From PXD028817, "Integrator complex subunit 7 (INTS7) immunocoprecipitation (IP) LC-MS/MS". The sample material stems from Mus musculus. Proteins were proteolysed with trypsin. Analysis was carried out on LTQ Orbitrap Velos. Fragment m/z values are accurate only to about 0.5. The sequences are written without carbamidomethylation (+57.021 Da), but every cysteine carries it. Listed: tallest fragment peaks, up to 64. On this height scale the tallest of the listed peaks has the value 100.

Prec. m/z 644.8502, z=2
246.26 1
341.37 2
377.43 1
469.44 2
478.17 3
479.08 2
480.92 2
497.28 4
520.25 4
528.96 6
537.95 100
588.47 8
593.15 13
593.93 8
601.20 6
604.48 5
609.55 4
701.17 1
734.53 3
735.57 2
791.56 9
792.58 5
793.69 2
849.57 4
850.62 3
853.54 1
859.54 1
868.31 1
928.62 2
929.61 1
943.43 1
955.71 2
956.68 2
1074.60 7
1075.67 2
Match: ITPQDKQTMVK (prob. 99%)
Mass error: +0.1 ppm
Intensity explained: 63%
Backbone bonds with an ion: 5 of 10
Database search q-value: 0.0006
From protein: Sorting nexin-9 (Snx9, Q91VH2)
Neutral mass: 1287.686 Da
Residues the ladder does not order: I1-T2, P3-Q4, K6-Q7, T8-M9, V10-K11
Matched peaks: 246.26 -> y_2 +VK; 478.17 -> y_4 +TM; 734.53 -> y_6 +KQ; 849.57 -> y_7 +D; 1074.60 -> y_9 +PQ; 537.95 -> y_9++; 528.96 -> y_9-H2O++; 588.47 -> y_10++ or y_5-H2O; 735.57 -> y_6 isotope; 850.62 -> y_7 isotope; 1075.67 -> y_9 isotope